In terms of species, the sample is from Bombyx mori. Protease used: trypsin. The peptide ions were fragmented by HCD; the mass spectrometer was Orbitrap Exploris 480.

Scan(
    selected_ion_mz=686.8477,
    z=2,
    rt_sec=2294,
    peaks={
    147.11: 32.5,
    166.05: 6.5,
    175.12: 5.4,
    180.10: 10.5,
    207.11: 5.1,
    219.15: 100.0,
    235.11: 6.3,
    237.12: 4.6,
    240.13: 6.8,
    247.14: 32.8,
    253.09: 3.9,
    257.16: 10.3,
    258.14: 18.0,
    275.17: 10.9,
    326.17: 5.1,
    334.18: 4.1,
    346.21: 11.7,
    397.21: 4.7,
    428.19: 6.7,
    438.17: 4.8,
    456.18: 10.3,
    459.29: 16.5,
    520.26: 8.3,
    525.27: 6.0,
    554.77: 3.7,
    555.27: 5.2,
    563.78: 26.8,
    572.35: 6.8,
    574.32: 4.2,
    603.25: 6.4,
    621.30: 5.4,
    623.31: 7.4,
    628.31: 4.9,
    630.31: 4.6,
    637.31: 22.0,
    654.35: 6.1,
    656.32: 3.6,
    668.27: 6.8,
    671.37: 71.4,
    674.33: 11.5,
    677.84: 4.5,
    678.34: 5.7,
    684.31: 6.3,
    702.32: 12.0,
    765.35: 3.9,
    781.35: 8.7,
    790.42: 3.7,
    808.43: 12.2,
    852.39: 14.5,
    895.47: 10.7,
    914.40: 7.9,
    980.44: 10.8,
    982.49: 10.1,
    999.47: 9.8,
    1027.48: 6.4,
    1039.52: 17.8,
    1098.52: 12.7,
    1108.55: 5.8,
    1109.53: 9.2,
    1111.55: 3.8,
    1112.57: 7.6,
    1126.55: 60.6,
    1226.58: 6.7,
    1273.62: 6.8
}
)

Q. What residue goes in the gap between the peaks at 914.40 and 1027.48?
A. The gap amounts to 113.08; the matching residue is leucine or isoleucine (L/I) at residue mass 113.08.

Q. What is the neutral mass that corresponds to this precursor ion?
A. The m/z less the proton mass (1.00728), all multiplied by 2, is 1371.681 Da.

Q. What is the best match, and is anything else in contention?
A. VFSGSSHPDLAQK
Confidence: 99%

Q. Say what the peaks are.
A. y1 (147.11), internal-FS-CO (207.11), a2 (219.15), internal-FS (235.11), b2 (247.14), y2-H2O (257.16), y2-NH3 (258.14), y2 (275.17), internal-PDL (326.17), b3 (334.18), y3 (346.21), internal-PDLA (397.21), y4 (459.29), y10++ (520.26), internal-PDLAQ (525.27), y11-H2O++ (554.77), y11-NH3++ (555.27), y11++ (563.78), y5 (574.32), y12-H2O++ (628.31), y12++ (637.31), y6-NH3 (654.35), y6 (671.37), a7 (674.33), precursor-H2O++ (677.84), precursor-NH3++ (678.34), b7-H2O (684.31), b7 (702.32), y7-H2O (790.42), y7 (808.43), y8 (895.47), b9 (914.40), y9 (982.49), b10 (1027.48), y10 (1039.52), b11 (1098.52), y11-H2O (1108.55), y11-NH3 (1109.53), y11 (1126.55), b12 (1226.58), y12 (1273.62)

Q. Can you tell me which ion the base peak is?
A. The peak at m/z 219.15 comes from a2, that is, the first 2 residues (VF), charge 1+, minus CO.

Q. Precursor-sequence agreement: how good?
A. Computed m/z 686.8464, giving +1.9 ppm error.